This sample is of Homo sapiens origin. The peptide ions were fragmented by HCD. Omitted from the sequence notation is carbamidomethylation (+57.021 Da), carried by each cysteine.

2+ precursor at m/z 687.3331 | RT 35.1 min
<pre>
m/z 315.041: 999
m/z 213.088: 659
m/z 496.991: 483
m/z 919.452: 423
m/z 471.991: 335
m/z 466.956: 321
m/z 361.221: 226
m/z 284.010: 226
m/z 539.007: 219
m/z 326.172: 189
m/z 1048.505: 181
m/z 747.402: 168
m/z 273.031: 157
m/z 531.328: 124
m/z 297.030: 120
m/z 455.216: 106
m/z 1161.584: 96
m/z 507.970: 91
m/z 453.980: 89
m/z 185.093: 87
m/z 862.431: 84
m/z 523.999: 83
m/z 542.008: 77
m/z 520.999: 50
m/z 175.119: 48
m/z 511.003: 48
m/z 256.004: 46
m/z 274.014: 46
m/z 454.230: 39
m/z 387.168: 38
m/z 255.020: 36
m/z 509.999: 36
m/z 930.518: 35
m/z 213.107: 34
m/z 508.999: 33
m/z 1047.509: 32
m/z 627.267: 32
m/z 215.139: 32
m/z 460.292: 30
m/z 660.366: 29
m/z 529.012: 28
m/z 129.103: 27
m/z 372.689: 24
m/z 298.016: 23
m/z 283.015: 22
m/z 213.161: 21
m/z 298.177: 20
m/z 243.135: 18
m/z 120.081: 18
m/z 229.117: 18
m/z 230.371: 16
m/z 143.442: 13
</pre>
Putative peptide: PDIQ(+0.98)GDSEAVSVR, probability 99%
Formula: C56H92N16O24; Calculated mass: 1372.6470 Da; Intensity explained: 39%; From protein: cAMP-dependent protein kinase inhibitor gamma (PKIG, Q9Y2B9); Residues: 24-36; Organism: Homo sapiens; Precursor neutral mass: 1372.652 Da; Order not shown by the fragments: P1-D2, S11-V12
Annotation: y1 = 175.119, a2 = 185.093, b2 = 213.088, a3 = 298.177, b3 = 326.172, y3 = 361.221, b4 = 455.216, y4 = 460.292, y5 = 531.328, b6 = 627.267, y6 = 660.366, y7 = 747.402, y8 = 862.431, y9 = 919.452, y10 = 1048.505, y11 = 1161.584